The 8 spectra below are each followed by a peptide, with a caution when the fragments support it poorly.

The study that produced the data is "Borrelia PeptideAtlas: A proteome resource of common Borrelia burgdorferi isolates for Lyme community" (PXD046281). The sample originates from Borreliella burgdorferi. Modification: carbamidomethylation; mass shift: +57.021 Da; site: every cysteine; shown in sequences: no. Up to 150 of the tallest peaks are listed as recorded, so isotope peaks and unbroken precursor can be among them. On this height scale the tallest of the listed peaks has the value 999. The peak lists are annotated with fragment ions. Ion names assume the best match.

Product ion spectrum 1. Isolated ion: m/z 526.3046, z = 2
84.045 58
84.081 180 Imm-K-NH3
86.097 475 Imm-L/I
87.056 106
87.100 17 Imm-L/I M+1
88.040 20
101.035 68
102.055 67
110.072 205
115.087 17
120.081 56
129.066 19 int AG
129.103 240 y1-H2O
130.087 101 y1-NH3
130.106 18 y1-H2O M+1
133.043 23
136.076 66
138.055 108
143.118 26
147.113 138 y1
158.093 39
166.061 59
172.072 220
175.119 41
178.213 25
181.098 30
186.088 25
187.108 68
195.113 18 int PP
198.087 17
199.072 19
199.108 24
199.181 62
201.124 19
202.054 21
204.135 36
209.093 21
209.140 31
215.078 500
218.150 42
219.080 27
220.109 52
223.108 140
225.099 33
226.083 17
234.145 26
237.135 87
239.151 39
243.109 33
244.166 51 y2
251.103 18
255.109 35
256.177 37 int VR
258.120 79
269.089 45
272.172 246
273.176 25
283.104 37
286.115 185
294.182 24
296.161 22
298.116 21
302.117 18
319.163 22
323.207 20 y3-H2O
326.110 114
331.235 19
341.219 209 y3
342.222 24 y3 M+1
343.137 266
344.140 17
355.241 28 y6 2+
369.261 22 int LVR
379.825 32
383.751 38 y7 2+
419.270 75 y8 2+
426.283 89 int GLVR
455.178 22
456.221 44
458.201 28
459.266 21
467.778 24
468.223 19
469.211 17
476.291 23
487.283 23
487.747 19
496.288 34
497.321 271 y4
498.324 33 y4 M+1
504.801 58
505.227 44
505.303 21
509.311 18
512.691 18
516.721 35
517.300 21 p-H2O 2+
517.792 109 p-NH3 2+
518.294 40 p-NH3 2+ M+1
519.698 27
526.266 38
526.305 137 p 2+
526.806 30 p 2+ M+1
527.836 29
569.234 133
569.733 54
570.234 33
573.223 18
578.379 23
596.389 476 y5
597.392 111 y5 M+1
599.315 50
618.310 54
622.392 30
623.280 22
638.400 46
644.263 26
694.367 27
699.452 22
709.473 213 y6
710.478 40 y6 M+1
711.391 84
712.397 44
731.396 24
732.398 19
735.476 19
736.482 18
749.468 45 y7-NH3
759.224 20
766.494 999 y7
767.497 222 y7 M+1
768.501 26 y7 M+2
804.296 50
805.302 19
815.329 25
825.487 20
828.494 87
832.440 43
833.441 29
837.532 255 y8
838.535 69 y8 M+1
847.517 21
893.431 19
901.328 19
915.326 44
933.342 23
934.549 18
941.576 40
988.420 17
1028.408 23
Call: [+42.0106]-GN[+0.9840]AGLVRPPK
Est. probability: 0.85
Alternatives: anything else 0.15
Modified residues: acetylation on the N-terminus and deamidation on N2
Matched intensity: 47%
Measured neutral mass: 1050.595 Da
Order not shown by the fragments: G1-N2

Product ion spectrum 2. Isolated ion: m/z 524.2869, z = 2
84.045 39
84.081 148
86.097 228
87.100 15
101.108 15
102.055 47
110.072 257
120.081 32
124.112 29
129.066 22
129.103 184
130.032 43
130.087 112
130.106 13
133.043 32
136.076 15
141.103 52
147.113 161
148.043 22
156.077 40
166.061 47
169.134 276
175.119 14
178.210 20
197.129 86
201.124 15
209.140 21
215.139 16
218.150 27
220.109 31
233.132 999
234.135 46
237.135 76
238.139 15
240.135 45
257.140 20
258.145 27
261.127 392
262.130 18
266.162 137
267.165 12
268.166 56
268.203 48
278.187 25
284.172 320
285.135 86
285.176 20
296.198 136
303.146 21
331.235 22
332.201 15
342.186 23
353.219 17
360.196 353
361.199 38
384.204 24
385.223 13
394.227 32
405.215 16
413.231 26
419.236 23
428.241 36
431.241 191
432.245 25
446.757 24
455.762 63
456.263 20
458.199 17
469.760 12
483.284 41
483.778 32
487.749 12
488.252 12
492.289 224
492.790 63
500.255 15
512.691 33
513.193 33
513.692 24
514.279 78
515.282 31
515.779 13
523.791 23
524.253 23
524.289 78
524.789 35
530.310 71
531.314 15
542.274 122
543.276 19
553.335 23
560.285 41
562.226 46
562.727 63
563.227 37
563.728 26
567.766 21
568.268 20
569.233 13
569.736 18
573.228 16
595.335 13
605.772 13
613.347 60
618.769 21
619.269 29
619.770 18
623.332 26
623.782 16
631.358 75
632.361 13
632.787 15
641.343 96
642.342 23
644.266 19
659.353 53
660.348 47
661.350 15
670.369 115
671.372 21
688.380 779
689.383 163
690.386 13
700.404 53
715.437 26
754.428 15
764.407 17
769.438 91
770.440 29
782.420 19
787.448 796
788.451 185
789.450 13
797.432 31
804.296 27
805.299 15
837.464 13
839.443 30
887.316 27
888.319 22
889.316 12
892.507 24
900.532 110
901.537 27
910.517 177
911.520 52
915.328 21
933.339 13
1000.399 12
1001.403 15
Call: unidentified
Measured neutral mass: 1046.559 Da

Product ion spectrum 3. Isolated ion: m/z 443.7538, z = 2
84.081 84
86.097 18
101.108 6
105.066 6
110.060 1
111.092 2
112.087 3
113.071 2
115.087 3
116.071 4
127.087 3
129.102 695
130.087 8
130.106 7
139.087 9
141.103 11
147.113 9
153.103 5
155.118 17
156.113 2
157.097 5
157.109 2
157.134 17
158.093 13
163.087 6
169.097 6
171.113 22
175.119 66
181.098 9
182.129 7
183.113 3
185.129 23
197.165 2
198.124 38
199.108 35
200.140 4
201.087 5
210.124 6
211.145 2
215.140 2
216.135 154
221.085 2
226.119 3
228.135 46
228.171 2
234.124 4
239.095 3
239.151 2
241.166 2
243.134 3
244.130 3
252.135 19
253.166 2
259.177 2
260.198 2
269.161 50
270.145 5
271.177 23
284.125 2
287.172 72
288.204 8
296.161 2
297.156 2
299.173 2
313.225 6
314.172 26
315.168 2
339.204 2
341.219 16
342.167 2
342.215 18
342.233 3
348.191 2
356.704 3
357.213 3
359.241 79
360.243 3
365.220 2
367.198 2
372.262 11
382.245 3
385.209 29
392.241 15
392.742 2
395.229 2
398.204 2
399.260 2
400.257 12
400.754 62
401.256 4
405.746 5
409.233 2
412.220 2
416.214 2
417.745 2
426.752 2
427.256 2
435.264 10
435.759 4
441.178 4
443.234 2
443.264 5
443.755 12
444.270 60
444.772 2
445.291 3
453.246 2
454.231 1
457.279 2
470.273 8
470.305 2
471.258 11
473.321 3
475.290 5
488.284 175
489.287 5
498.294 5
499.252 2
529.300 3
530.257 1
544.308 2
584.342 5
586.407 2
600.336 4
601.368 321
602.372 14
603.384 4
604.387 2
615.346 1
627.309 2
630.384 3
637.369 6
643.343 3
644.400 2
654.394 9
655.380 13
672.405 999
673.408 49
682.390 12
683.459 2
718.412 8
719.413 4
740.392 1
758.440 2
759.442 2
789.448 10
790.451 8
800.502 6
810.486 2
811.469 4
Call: not identified
Measured neutral mass: 885.493 Da

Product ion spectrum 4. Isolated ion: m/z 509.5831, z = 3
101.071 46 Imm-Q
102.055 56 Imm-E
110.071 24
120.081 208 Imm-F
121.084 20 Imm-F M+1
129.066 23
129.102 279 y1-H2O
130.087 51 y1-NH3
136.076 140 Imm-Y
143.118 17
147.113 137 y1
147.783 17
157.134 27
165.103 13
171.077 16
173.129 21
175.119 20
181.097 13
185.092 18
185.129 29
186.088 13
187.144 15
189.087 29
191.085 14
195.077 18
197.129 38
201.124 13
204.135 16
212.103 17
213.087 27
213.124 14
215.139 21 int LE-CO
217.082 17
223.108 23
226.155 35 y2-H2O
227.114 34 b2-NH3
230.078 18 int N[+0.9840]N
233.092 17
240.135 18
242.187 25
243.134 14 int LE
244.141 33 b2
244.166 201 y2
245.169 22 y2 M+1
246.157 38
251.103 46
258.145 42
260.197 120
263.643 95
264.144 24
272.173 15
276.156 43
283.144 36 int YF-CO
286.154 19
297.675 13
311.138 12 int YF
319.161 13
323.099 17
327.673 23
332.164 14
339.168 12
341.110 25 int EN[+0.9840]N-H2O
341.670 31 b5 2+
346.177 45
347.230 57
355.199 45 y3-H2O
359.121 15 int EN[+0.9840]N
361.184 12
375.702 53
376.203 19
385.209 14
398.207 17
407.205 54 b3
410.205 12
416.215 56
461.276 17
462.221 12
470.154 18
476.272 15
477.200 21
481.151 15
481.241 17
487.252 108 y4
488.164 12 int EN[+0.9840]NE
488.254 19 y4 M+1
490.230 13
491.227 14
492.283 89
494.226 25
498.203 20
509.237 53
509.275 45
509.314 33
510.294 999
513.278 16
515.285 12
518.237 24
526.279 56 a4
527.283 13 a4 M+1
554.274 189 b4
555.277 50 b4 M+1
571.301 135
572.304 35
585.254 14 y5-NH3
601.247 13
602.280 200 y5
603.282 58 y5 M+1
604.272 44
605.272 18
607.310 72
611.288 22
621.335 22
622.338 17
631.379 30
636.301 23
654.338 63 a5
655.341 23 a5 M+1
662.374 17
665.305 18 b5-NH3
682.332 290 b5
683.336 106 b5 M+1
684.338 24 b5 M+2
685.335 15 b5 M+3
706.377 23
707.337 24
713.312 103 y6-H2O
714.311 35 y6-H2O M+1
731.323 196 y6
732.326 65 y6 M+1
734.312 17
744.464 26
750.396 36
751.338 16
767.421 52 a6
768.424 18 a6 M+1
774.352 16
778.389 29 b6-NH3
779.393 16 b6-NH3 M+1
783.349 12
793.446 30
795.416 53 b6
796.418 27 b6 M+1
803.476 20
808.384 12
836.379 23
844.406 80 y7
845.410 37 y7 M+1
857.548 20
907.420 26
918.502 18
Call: SRYFQLEN[+0.9840]NEPK isolated at M+1
Est. probability: 0.90
Alternatives: SRYFQLENN[+0.9840]EPK isolated at M+1 0.05
Same sequence; the site is what is uncertain.
Modified residues: deamidation on N8
Matched intensity: 49%
Measured neutral mass: 1525.727 Da (M+1 peak)
Order not shown by the fragments: S1-R2, N9-E10

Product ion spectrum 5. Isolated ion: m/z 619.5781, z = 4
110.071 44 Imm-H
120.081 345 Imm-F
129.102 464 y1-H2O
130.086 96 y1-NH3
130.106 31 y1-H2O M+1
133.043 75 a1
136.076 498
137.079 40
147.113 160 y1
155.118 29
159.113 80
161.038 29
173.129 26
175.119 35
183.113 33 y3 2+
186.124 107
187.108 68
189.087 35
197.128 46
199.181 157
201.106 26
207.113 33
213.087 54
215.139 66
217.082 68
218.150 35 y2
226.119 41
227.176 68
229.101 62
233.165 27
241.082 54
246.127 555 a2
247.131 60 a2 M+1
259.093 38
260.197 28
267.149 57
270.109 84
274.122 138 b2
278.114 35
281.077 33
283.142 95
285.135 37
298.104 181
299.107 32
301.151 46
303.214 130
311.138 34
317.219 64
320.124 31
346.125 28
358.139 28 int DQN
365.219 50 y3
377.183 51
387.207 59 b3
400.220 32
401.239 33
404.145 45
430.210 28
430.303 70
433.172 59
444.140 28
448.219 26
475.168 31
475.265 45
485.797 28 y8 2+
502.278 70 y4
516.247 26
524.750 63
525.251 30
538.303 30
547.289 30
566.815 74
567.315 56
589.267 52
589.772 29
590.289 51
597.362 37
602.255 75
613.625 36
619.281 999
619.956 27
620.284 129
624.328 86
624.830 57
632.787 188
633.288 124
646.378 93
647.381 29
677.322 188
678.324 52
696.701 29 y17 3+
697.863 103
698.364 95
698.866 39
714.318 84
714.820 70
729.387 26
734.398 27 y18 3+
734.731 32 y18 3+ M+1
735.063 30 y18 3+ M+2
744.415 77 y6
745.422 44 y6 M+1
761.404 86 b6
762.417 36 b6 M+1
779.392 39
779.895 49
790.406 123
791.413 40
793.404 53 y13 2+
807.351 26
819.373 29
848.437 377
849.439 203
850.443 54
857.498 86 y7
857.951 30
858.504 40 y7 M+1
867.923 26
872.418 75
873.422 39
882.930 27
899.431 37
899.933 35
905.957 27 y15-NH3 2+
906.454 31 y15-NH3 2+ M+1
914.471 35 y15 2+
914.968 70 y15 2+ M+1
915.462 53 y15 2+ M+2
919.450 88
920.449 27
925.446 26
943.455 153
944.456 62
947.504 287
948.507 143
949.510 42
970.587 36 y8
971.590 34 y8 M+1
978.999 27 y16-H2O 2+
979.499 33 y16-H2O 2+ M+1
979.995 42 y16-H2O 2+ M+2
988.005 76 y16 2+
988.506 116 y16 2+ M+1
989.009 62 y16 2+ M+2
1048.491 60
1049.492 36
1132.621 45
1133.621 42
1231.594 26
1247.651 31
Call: CIIIFNKEDQNELLNKHFAK isolated at M+1
Est. probability: 0.98
Modified residues: only the fixed ones
Matched intensity: 29%
Measured neutral mass: 2474.283 Da (M+1 peak)
Order not shown by the fragments: C1-I2, E8-E12, N15-K16

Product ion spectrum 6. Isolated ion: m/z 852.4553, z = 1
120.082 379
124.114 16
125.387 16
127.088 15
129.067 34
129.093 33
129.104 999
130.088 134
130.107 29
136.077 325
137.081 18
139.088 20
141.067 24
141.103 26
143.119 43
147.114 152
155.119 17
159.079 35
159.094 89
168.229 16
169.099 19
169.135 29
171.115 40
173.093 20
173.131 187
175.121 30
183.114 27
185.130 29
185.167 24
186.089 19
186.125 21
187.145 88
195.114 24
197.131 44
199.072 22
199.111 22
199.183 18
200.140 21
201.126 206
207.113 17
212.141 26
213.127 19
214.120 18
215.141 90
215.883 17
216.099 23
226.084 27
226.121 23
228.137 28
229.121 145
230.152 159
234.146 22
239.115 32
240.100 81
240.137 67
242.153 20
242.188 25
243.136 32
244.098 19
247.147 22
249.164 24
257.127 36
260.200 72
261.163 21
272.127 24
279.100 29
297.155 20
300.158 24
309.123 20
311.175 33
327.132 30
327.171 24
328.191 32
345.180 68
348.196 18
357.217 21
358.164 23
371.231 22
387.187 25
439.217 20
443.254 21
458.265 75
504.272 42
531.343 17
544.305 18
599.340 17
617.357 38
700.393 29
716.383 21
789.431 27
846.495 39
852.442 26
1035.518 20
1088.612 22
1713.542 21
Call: no peptide assigned
Measured neutral mass: 851.448 Da

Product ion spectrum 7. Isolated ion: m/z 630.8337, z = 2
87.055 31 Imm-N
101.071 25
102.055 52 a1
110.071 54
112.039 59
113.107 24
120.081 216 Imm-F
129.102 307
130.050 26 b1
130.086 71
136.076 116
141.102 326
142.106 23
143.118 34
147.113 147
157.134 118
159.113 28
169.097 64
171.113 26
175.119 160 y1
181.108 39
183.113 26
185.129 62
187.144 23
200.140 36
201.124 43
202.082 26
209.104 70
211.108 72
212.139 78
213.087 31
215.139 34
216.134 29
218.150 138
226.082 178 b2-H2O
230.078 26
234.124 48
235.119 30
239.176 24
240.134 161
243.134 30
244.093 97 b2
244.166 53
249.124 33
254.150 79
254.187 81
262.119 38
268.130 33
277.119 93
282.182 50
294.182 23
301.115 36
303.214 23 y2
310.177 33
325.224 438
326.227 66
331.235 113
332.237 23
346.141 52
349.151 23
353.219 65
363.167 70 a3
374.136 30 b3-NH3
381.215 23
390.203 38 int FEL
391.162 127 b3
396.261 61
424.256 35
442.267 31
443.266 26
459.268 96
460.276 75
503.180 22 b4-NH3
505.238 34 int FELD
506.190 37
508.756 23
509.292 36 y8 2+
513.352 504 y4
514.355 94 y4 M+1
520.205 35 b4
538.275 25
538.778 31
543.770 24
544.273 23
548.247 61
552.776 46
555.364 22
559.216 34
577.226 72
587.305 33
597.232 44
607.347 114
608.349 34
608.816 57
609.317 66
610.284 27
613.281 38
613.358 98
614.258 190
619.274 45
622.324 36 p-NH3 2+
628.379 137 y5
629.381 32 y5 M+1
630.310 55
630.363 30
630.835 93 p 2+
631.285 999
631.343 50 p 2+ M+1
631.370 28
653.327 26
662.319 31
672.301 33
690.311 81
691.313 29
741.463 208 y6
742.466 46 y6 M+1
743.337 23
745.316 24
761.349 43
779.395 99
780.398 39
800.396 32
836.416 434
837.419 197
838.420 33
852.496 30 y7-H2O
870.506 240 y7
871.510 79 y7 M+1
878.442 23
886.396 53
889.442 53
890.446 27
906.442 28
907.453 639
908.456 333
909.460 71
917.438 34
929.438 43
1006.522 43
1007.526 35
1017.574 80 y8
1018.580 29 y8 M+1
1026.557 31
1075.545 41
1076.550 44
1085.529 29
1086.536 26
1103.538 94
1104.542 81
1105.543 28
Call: [+42.0106]-SNFELDPIKR
Est. probability: 0.99
Modified residues: acetylation on the N-terminus
Matched intensity: 23%
Measured neutral mass: 1259.653 Da
Order not shown by the fragments: P7-I8

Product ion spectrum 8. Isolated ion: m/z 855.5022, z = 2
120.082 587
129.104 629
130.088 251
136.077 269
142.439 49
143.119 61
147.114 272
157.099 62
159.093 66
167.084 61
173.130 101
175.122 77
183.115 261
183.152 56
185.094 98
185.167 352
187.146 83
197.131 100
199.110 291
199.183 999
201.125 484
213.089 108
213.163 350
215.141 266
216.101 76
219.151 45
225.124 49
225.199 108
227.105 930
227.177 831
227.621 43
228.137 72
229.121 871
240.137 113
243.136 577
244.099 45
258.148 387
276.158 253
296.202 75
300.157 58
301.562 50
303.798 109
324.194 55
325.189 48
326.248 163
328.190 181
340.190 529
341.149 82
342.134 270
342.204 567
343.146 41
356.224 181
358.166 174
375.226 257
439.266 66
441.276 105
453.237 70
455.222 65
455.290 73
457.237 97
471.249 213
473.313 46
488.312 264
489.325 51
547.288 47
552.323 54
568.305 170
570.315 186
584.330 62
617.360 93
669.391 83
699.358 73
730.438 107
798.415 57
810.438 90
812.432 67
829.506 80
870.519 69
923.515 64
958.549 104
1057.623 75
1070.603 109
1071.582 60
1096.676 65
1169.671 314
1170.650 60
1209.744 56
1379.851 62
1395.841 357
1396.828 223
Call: unassigned
Measured neutral mass: 1708.990 Da